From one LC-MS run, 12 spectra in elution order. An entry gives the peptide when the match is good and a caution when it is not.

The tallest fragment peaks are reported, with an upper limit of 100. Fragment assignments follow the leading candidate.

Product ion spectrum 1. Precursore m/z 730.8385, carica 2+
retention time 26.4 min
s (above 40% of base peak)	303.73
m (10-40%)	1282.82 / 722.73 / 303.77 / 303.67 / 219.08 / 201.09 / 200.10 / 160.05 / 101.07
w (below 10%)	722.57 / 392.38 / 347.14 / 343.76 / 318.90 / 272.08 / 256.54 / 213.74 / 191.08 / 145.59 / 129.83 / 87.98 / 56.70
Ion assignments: b2 at 219.08 | b4 at 347.14 | y2-H2O at 201.09 | a2 at 191.08 | immonium Q at 101.07
Proposed peptide: M(+15.99)AGAKPAAEAQAEEA
Chance of being right: 0.60

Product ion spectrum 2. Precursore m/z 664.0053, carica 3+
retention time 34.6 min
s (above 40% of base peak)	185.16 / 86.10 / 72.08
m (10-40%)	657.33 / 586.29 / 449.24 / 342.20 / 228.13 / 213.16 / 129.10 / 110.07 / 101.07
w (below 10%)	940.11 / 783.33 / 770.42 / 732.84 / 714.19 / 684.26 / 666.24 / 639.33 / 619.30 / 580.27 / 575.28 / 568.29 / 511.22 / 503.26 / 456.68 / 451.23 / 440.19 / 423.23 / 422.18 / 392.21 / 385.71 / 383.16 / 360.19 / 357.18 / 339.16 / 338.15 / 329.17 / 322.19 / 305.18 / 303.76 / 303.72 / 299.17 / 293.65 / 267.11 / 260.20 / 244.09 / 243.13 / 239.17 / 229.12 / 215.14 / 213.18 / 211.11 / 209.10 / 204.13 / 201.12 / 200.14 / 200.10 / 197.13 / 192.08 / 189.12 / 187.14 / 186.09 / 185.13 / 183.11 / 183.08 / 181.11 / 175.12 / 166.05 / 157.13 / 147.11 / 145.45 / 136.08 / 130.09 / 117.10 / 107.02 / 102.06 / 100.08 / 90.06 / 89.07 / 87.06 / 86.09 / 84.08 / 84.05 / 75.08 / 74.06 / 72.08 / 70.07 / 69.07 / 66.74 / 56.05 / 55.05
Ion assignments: y1 at 147.11 | y1(2+) at 74.06 | y2 at 204.13 | y3 at 305.18 | y4 at 392.21 | y5 at 449.24 | y6 at 586.29 | y6(2+) at 293.65 | y7 at 657.33 | y7(2+) at 329.17 | y8 at 770.42 | y8(2+) at 385.71 | y15(2+) at 732.84 | b2 at 213.16 | b3 at 342.20 | b11(2+) at 575.28 | y1-H2O at 129.10 | y1-NH3 at 130.09 | y6-H2O at 568.29 | y7-H2O at 639.33 | a2 at 185.16 | int IA-CO at 157.13 | int AH-CO at 181.11 | int IA at 185.13 | int VE-CO at 201.12 | int AH at 209.10 | int VE-H2O at 211.11 | int EI-CO at 215.14 | int VE at 229.12 | int EI at 243.13 | int EN at 244.09 | int HE at 267.11 | int IAH at 322.19 | int AHE at 338.15 | int EIAH at 451.23 | immonium V at 72.08 | immonium E-H2O at 84.05 | immonium K-NH3 at 84.08 | immonium L/I at 86.10 | immonium N at 87.06 | immonium E at 102.06 | immonium H at 110.07
Proposed peptide: LVEIAHENGADAIAHGSTGK
Chance of being right: 0.99

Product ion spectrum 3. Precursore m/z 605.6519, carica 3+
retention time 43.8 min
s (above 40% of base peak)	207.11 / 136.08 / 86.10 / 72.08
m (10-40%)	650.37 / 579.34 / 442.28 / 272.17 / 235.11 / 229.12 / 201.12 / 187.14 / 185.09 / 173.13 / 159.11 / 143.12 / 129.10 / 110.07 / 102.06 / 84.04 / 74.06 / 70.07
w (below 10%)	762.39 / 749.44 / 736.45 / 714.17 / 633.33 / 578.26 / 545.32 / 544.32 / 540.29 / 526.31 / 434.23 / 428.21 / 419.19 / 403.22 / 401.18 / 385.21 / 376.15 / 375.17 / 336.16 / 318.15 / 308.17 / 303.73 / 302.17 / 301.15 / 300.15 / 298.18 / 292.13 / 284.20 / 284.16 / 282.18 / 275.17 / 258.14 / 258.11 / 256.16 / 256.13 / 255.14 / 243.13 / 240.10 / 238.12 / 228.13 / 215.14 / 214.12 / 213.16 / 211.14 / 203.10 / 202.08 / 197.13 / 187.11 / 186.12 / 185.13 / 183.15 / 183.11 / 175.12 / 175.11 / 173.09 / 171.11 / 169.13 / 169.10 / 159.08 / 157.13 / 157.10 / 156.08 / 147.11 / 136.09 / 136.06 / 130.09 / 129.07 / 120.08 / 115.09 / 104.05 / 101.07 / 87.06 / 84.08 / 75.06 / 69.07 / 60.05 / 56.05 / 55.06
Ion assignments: y1 at 175.12 | y2 at 272.17 | y4 at 442.28 | y5 at 579.34 | y6 at 650.37 | y7 at 749.44 | y10(2+) at 540.29 | y12(2+) at 633.33 | b2 at 235.11 | b3 at 336.16 | y2-NH3 at 255.14 | b3-H2O at 318.15 | b4-H2O at 419.19 | a2 at 207.11 | int VA-CO at 143.12 | int SV-CO at 159.11 | int SV-H2O at 169.10 | int VA at 171.11 | int AT at 173.09 | int IS-CO at 173.13 | int TT-CO at 175.11 | int IS-H2O at 183.11 | int LP-CO at 183.15 | int TT-H2O at 185.09 | int VN-CO at 186.12 | int SV at 187.11 | int TI-CO at 187.14 | int TI-H2O at 197.13 | int IS at 201.12 | int NS at 202.08 | int TT at 203.10 | int LP at 211.14 | int VN at 214.12 | int TI at 215.14 | int EV at 229.12 | int TIS-H2O at 284.16 | int EVA at 300.15 | int SVN at 301.15 | int TIS at 302.17 | int VAH at 308.17 | int TTIS at 403.22 | immonium S at 60.05 | immonium P at 70.07 | immonium V at 72.08 | immonium T at 74.06 | immonium E-H2O at 84.04 | immonium L/I at 86.10 | immonium N at 87.06 | immonium E at 102.06 | immonium H at 110.07 | immonium Y at 136.08
Proposed peptide: YATTISVNSEVAHGLPR
Chance of being right: 0.99

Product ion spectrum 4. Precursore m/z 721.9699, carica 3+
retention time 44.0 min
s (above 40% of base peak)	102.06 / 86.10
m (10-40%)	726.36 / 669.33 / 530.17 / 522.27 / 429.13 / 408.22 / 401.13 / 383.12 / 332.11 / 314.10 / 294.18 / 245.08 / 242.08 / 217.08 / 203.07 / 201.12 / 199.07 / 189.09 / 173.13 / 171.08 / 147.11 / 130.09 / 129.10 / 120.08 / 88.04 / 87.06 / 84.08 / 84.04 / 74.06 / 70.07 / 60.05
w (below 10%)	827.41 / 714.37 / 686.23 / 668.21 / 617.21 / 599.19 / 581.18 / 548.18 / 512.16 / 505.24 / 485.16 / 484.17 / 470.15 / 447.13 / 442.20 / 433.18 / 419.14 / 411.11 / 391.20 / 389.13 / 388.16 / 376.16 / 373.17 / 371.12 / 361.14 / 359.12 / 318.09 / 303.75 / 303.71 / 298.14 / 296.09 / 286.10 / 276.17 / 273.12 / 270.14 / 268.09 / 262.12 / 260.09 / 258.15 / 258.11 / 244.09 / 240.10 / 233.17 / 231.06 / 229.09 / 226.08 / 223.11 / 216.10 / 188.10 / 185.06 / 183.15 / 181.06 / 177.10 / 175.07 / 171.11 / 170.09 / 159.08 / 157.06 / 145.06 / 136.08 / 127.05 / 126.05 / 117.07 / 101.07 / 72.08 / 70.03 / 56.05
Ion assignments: y1 at 147.11 | y1(2+) at 74.06 | y2 at 294.18 | y3 at 408.22 | y4 at 522.27 | y5 at 669.33 | y6 at 726.36 | y7 at 827.41 | b2 at 217.08 | b3 at 332.11 | b4 at 447.13 | b5 at 548.18 | y1-H2O at 129.10 | y1-NH3 at 130.09 | y3-NH3 at 391.20 | y4-NH3 at 505.24 | b2-H2O at 199.07 | b3-H2O at 314.10 | b4-H2O at 429.13 | b5-H2O at 530.17 | b6-H2O at 617.21 | a1 at 102.06 | a2 at 189.09 | a4 at 419.14 | int GS-CO at 117.07 | int GS-H2O at 127.05 | int GS at 145.06 | int SS-H2O at 157.06 | int TG at 159.08 | int LG at 171.11 | int SL-CO at 173.13 | int SS at 175.07 | int SD-H2O at 185.06 | int NT-CO at 188.10 | int SL at 201.12 | int SD at 203.07 | int NT at 216.10 | int EN-H2O at 226.08 | int NN at 229.09 | int DD at 231.06 | int GSD-H2O at 242.08 | int EN at 244.09 | int DE at 245.08 | int SLG at 258.15 | int GSD at 260.09 | int FN at 262.12 | int NTG at 273.12 | int SDD at 318.09 | int LGSD at 373.17 | int FNN at 376.16 | int GSDE at 389.13 | immonium S at 60.05 | immonium E-H2O at 84.04 | immonium K-NH3 at 84.08 | immonium L/I at 86.10 | immonium N at 87.06 | immonium D at 88.04 | immonium F at 120.08
Proposed peptide: ESDDTSSLGSDENTGFNNFK
Chance of being right: 0.99

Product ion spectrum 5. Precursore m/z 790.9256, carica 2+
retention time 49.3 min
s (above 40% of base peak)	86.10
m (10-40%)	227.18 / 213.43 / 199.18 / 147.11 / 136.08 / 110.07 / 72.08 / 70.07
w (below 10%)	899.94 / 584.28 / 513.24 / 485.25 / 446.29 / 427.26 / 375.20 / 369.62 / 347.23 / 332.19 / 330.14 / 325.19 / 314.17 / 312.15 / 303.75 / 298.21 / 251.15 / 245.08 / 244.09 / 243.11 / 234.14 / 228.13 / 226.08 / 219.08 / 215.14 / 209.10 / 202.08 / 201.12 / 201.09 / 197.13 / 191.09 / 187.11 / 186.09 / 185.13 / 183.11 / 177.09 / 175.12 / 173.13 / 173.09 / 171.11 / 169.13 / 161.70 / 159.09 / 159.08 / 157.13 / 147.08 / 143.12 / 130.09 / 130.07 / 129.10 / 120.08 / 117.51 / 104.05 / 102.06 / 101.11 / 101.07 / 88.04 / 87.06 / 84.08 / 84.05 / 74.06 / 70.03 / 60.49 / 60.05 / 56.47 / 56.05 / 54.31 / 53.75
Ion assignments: y1 at 147.11 | y3 at 347.23 | y4 at 446.29 | b2 at 227.18 | b3 at 298.21 | b4 at 427.26 | y1-H2O at 129.10 | y1-NH3 at 130.09 | a2 at 199.18 | int IA-CO at 157.13 | int AE-CO at 173.09 | int TV-CO at 173.13 | int TV-H2O at 183.11 | int IA at 185.13 | int AE at 201.09 | int TV at 201.12 | int DE at 245.08 | int IAE at 314.17 | immonium V at 72.08 | immonium T at 74.06 | immonium E-H2O at 84.05 | immonium K-NH3 at 84.08 | immonium L/I at 86.10 | immonium D at 88.04 | immonium K at 101.11 | immonium E at 102.06 | immonium Y at 136.08
Proposed peptide: IIAEYDETTVVTVK
Chance of being right: 0.90

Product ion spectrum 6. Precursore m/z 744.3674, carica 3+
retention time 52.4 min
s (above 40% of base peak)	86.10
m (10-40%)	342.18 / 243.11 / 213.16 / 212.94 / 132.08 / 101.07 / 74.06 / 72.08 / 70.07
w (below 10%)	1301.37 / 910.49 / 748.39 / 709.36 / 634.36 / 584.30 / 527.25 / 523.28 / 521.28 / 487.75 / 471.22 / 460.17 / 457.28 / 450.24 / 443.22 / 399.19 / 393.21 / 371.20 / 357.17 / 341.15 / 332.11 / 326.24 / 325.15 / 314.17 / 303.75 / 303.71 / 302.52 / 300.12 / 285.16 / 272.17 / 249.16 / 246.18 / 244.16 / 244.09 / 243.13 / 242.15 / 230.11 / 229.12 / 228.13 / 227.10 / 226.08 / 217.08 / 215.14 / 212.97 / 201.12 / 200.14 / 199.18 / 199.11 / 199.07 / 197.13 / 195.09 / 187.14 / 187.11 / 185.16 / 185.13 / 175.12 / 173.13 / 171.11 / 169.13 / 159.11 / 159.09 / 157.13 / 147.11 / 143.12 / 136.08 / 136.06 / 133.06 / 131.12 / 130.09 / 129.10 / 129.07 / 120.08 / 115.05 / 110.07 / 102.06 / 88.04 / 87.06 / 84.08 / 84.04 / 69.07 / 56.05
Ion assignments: y1 at 147.11 | y1(2+) at 74.06 | y2 at 246.18 | y3 at 393.21 | y4 at 450.24 | y5 at 521.28 | y6 at 634.36 | y7 at 748.39 | y9(2+) at 487.75 | b2 at 243.11 | b3 at 342.18 | b4 at 471.22 | b5 at 584.30 | y1-H2O at 129.10 | y1-NH3 at 130.09 | y5-CH4SO at 457.28 | b2-NH3 at 226.08 | b3-NH3 at 325.15 | a1 at 87.06 | int AG at 129.07 | int LA-CO at 157.13 | int TP-CO at 171.11 | int LA at 185.13 | int LT-CO at 187.14 | int LT-H2O at 197.13 | int DT-H2O at 199.07 | int TP at 199.11 | int QV-CO at 200.14 | int VE-CO at 201.12 | int LT at 215.14 | int DT at 217.08 | int PE at 227.10 | int QV at 228.13 | int VE at 229.12 | int LQ at 242.15 | int EL at 243.13 | int QD at 244.09 | int DTD at 332.11 | int PEN at 341.15 | int QVE at 357.17 | int QDTD at 460.17 | immonium P at 70.07 | immonium V at 72.08 | immonium E-H2O at 84.04 | immonium K-NH3 at 84.08 | immonium L/I at 86.10 | immonium D at 88.04 | immonium Q at 101.07 | immonium E at 102.06
Proposed peptide: NQVELQDTDLTPENLAGM(+15.99)VK
Chance of being right: 0.99

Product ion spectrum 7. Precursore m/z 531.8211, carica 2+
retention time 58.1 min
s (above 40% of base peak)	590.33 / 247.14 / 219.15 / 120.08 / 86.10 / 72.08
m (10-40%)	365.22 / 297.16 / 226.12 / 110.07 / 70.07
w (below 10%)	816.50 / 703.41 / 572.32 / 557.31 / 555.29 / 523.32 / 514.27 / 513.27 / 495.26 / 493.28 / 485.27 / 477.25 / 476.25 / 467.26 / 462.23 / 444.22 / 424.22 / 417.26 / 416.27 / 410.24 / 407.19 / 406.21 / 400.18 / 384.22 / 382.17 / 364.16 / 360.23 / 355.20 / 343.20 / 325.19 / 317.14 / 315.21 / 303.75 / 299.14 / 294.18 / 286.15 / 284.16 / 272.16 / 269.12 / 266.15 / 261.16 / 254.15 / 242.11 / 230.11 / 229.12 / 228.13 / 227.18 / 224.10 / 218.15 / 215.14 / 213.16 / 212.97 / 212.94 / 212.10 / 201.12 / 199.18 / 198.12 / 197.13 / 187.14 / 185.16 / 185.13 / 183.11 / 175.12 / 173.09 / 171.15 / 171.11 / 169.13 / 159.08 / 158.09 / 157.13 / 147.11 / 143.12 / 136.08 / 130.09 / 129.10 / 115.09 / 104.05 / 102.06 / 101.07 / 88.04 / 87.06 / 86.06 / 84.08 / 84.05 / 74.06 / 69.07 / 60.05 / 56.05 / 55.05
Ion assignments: y1 at 147.11 | y2 at 294.18 | y3 at 365.22 | y4 at 493.28 | y5 at 590.33 | y6 at 703.41 | y7 at 816.50 | b2 at 247.14 | b3 at 360.23 | y1-H2O at 129.10 | y1-NH3 at 130.09 | y4-NH3 at 476.25 | a2 at 219.15 | int VI-CO at 185.16 | int PQ-CO at 198.12 | int IL-CO at 199.18 | int VI at 213.16 | int PQ at 226.12 | int IL at 227.18 | int PQA at 297.16 | int LPQA at 410.24 | int PQAF at 444.22 | immonium P at 70.07 | immonium V at 72.08 | immonium Q-NH3 at 84.05 | immonium K-NH3 at 84.08 | immonium L/I at 86.10 | immonium Q at 101.07 | immonium F at 120.08
Proposed peptide: FVILPQAFK
Chance of being right: 0.99

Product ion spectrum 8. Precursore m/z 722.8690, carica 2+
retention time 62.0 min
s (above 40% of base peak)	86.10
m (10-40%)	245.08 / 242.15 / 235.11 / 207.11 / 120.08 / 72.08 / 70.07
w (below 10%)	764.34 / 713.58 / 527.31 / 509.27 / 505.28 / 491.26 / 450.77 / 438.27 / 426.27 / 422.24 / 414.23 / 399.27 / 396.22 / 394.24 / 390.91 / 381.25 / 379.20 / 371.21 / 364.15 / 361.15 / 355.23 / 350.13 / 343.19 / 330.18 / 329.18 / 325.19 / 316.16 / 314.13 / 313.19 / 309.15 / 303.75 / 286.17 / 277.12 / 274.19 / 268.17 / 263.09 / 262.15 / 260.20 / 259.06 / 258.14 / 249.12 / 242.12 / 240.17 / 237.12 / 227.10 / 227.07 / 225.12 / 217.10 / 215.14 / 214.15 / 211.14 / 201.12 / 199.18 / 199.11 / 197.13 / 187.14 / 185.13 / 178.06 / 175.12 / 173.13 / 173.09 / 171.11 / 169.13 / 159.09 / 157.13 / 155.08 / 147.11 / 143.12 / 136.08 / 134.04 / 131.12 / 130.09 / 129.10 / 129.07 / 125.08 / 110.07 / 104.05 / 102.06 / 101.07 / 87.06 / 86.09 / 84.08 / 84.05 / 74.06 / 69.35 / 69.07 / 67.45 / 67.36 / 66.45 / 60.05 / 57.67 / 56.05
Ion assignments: y1 at 134.04 | y2 at 263.09 | y7 at 764.34 | b2 at 242.15 | b3 at 355.23 | b4 at 426.27 | b5 at 527.31 | y2-H2O at 245.08 | b2-NH3 at 225.12 | a2 at 214.15 | int GI-CO at 143.12 | int PG at 155.08 | int IA-CO at 157.13 | int GI at 171.11 | int AT at 173.09 | int IS-CO at 173.13 | int IA at 185.13 | int TP at 199.11 | int IS at 201.12 | int SF-CO at 207.11 | int SF-H2O at 217.10 | int SF at 235.11 | int FE-CO at 249.12 | int GIS at 258.14 | int PGI at 268.17 | int FE at 277.12 | int IAT at 286.17 | int PGPG at 309.15 | int QIA at 313.19 | int GPGI at 325.19 | int SFE at 364.15 | int QIAT at 414.23 | int PGPGI at 422.24 | int PGPGIS at 509.27 | immonium S at 60.05 | immonium P at 70.07 | immonium T at 74.06 | immonium E-H2O at 84.05 | immonium L/I at 86.10 | immonium Q at 101.07 | immonium E at 102.06 | immonium F at 120.08
Proposed peptide: LQIATPGPGISFED
Chance of being right: 0.99

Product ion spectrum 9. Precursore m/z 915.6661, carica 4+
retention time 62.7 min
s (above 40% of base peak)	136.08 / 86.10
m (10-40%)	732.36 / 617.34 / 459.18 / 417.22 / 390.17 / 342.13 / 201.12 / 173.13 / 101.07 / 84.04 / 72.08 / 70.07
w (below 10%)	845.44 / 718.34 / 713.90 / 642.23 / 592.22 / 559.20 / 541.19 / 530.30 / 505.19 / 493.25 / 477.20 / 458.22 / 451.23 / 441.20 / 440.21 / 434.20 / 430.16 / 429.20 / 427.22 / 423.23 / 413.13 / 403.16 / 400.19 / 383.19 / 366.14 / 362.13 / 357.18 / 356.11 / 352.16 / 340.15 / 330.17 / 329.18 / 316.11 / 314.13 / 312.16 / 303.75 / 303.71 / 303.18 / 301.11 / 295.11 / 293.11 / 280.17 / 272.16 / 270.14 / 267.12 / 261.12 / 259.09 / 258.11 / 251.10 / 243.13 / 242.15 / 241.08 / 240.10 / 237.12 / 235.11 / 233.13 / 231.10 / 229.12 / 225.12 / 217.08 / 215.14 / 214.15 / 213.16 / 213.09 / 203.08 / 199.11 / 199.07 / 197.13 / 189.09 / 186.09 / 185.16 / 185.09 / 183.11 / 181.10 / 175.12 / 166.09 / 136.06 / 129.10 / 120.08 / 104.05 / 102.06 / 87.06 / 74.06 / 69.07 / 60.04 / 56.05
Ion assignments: y1 at 175.12 | y2 at 303.18 | y3 at 417.22 | y4 at 530.30 | y5 at 617.34 | y6 at 732.36 | y7 at 845.44 | y7(2+) at 423.23 | b2 at 259.09 | b5 at 559.20 | y3-NH3 at 400.19 | b2-H2O at 241.08 | b3-H2O at 356.11 | b4-H2O at 413.13 | b5-H2O at 541.19 | b6-H2O at 642.23 | a1 at 102.06 | a2 at 231.10 | int SI-CO at 173.13 | int TP-H2O at 181.10 | int SI-H2O at 183.11 | int PD-CO at 185.09 | int VI-CO at 185.16 | int GQ at 186.09 | int ST at 189.09 | int ES-H2O at 199.07 | int TP at 199.11 | int SI at 201.12 | int PD at 213.09 | int VI at 213.16 | int IQ-CO at 214.15 | int ES at 217.08 | int ID at 229.12 | int PY-CO at 233.13 | int IQ at 242.15 | int YS at 251.10 | int PY at 261.12 | int YE at 293.11 | int DGQ at 301.11 | int ESI-H2O at 312.16 | int DTP at 314.13 | int SIQ at 329.18 | int ESI at 330.17 | int PDE at 342.13 | int QID at 357.18 | int EPY at 390.17 | int IDTP at 427.22 | int EDGQ at 430.16 | int ESIQ at 458.22 | int PYES at 477.20 | int PDEY at 505.19 | int PDEYS at 592.22 | int PYESIQ at 718.34 | immonium S at 60.04 | immonium P at 70.07 | immonium V at 72.08 | immonium T at 74.06 | immonium E-H2O at 84.04 | immonium L/I at 86.10 | immonium N at 87.06 | immonium Q at 101.07 | immonium Y at 136.08
Proposed peptide: EEDGQTTEPYESIQIDTPDEYSSTVIDSLNQR
Chance of being right: 0.90

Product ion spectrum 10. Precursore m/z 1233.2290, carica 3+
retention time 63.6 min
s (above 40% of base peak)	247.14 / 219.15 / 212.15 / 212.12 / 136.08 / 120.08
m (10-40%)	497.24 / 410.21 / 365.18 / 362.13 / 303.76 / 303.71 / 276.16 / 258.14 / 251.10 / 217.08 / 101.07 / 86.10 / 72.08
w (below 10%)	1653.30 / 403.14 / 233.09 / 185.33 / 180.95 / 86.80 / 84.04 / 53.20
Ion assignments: y2 at 276.16 | b2 at 247.14 | b3 at 410.21 | b4 at 497.24 | y2-H2O at 258.14 | a2 at 219.15 | int SE at 217.08 | int YS-H2O at 233.09 | int YS at 251.10 | immonium V at 72.08 | immonium E-H2O at 84.04 | immonium L/I at 86.10 | immonium Q at 101.07 | immonium F at 120.08 | immonium Y at 136.08
Proposed peptide: FVYSEGELAENFINAQSEAQLSYGDDHMYIEK
Chance of being right: 0.60

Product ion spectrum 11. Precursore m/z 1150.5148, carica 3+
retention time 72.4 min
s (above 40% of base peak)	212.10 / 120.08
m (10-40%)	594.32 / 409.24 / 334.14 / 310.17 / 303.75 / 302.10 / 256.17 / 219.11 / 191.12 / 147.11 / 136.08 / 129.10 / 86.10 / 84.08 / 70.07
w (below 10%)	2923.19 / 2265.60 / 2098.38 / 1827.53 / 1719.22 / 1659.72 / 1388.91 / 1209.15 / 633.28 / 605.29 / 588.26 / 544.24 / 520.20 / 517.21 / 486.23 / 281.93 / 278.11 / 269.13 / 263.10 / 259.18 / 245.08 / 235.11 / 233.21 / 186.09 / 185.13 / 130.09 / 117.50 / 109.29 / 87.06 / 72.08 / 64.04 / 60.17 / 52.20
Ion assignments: y1 at 147.11 | y2 at 310.17 | y3 at 409.24 | y5 at 594.32 | b2 at 219.11 | b3 at 334.14 | b5 at 520.20 | b6 at 633.28 | y1-H2O at 129.10 | y1-NH3 at 130.09 | a2 at 191.12 | a6 at 605.29 | int NA at 186.09 | int PN at 212.10 | int FS at 235.11 | int DE at 245.08 | int FD at 263.10 | int GPN at 269.13 | int NY at 278.11 | int DEG at 302.10 | immonium P at 70.07 | immonium V at 72.08 | immonium K-NH3 at 84.08 | immonium L/I at 86.10 | immonium N at 87.06 | immonium F at 120.08 | immonium Y at 136.08
Proposed peptide: AFDEGIFSFDNAFNYGPNNGTAEETFGQVYK
Chance of being right: 0.90

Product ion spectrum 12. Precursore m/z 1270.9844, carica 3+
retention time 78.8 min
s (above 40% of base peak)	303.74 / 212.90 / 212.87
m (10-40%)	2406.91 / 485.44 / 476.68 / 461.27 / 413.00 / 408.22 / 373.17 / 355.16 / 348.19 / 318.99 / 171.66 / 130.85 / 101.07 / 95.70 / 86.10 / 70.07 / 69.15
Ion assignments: y3 at 348.19 | y4 at 461.27 | y7(2+) at 408.22 | b4 at 373.17 | b4-H2O at 355.16 | immonium P at 70.07 | immonium L/I at 86.10 | immonium Q at 101.07
Proposed peptide: DLSGIDPQSIPANDPGVLSLFTSTEALGVTPEQINSK
Chance of being right: 0.60

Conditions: Organism: Fructobacillus tropaeoli. Sample details: strain: CRL 2034; material: cell-free extract; medium: MRSf; time: 24 h growth; extract: size-exclusion chromatography selenium peak fraction, trypsin digest. The peptides come from proteins digested with trypsin. Fragmentation: HCD; instrument: Q Exactive HF.